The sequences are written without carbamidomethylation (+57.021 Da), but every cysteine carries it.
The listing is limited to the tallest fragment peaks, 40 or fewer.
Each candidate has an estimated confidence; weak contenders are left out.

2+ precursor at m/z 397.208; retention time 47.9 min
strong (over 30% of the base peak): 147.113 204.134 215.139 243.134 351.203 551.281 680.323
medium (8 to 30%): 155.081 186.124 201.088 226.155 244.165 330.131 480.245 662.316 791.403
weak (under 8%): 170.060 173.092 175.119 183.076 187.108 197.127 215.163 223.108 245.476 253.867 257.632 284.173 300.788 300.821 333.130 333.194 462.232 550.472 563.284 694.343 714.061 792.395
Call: LEAEFGK - 0.99
Theoretical neutral mass: 792.4018 Da
Matched intensity: 78%
Backbone bonds with an ion: 6 of 6
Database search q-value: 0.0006
Source protein: Selenocysteine lyase (Scly, Q68FT9)
Position in protein: 322-328
Taxon: Rattus norvegicus
Measured neutral mass: 792.401 Da
Order not shown by the fragments: none
Assigned peaks: 215.14 is a2+, 551.28 is y5+, 351.20 is y3+, 204.13 is y2+, 680.32 is y6+, 243.13 is b2+, 147.11 is y1+, 662.32 is y6-H2O+, 201.09 is EA internal, 186.12 is y2-H2O+, 480.25 is y4+, 330.13 is EAE internal, 173.09 is EA-CO internal, 462.23 is y4-H2O+, 183.08 is EA-H2O internal, 187.11 is y2-NH3+, 333.19 is y3-H2O+

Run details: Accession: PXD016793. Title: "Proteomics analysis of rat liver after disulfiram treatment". Sample source (organism): Rattus norvegicus. Conditions of this sample: strain: Sprague-Dawley; material: liver; treatment: disulfiram; dose: 100 mg/kg body weight; medium: standard diet; time: 12 weeks. Proteins were subjected to digestion with trypsin. Spectra from Q Exactive, fragmentation method HCD.